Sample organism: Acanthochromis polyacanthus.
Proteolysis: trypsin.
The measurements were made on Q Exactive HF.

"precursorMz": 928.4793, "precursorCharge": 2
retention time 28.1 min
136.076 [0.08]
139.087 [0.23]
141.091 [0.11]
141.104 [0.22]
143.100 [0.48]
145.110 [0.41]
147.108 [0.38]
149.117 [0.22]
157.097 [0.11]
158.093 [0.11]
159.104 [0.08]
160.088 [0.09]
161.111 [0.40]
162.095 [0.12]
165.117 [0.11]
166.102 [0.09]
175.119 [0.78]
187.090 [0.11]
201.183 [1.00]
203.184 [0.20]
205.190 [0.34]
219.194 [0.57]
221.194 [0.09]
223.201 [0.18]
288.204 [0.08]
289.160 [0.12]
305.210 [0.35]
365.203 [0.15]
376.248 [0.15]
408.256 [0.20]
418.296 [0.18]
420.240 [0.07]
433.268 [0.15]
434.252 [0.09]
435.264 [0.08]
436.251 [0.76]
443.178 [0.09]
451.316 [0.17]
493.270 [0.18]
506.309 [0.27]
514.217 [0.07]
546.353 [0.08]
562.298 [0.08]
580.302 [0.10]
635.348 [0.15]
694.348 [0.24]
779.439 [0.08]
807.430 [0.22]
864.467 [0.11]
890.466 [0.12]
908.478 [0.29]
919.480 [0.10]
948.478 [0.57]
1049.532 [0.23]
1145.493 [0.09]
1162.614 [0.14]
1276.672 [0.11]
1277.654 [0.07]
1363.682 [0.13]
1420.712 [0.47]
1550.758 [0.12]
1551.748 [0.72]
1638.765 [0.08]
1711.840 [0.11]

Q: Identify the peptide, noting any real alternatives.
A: (+304.21)-MGSNLTPSEEAFLR
Reliability: 99%

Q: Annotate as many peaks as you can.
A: y1 175.119, y2 288.204, y3 435.264, y4 506.309, y5 635.348, y8 948.478, y9 1049.532, y10 1162.614, y11 1276.672, y12 1363.682, y13 1420.712, b1 436.251, b2 493.270, b3 580.302, b4 694.348, b5 807.430, b6 908.478, y1-NH3 158.093, b3-H2O 562.298, b6-H2O 890.466, b12-H2O 1550.758, b12-NH3 1551.748, a1 408.256, a5 779.439, precursor-H2O++ 919.480, PSEE internal 443.178, PSEEA internal 514.217, tag ion 305.210

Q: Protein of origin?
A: Beta-catenin-interacting protein 1 (A0A3Q1GBV9), residues 29 to 42.

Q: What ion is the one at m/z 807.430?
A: m/z: 807.430 | Ion: b5 | Description: the first 5 residues (MGSNL), charge 1+

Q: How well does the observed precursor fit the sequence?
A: Calculated m/z: 928.4799; error: -0.6 ppm.

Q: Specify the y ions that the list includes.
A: y1, y2, y3, y4, y5, y8, y9, y10, y11, y12 and y13.